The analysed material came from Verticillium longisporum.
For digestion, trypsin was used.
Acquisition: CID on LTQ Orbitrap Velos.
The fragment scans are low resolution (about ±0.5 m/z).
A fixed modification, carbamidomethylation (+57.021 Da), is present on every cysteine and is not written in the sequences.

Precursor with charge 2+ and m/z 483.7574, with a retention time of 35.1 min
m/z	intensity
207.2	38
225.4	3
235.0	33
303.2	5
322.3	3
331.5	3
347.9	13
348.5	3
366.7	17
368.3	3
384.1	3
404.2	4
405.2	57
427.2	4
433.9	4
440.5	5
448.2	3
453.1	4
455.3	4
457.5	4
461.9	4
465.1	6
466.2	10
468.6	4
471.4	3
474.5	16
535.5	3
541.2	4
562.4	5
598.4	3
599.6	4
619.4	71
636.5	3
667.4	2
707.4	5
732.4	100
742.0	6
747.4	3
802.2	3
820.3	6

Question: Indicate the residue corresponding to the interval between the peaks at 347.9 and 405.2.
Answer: Observed 57.3, residue mass 57.0, matched to glycine (G).

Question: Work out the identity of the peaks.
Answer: 207.2 a2; 235.0 b2; 347.9 b3; 366.7 y7++; 405.2 b4; 474.5 prec-H2O++; 562.4 y5; 619.4 y6; 636.5 b6; 707.4 b7; 732.4 y7; 820.3 b8

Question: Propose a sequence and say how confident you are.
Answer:
1. SFLGCAALK 99%